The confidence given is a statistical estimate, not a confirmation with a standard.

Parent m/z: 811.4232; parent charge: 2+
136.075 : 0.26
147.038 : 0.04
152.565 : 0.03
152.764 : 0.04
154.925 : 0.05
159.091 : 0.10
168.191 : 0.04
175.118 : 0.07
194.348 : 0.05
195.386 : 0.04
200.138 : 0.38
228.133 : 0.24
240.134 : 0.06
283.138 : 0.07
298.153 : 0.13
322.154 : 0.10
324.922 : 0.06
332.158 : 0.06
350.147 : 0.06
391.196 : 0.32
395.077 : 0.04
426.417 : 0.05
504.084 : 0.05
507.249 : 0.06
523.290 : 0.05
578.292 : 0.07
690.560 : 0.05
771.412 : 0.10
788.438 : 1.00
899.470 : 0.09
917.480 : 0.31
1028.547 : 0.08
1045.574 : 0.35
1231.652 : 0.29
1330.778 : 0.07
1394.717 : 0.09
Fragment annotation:
ion	m/z
immonium Y	136.075
immonium W	159.091
y1	175.118
a2	200.138
b2	228.133
internal-PGQ	283.138
internal-YW-CO	322.154
internal-YW	350.147
b3	391.196
y9++	523.290
y7-NH3	771.412
y7	788.438
y8-H2O	899.470
y8	917.480
y9-NH3	1028.547
y9	1045.574
y10	1231.652
y11	1394.717
Peptide call: NLYWKEPGQLAFR
Match probability: 99%
Other possibilities: none close
Mods: none
Elemental formula: C77H112N20O19
Monoisotopic mass: 1620.8413 Da
Mass error: -5.8 ppm
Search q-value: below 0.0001
Source protein: Peptidase family S33-like protein (Fjoh_1699, A5FJ84)
Position in protein: 159-171
Organism: Flavobacterium johnsoniae
Observed mass: 1620.832 Da
Order not fixed by the main ion series: N1-L2, P7-F12

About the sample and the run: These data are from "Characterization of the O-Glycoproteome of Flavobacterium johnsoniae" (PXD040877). Sampled organism(s): Flavobacterium johnsoniae UW101. Conditions of this sample: strain: UW101; material: soluble fraction; extract: SDS-PAGE gel bands, trypsin digest. The digest was prepared with trypsin. Analysis was carried out on Orbitrap Fusion Lumos.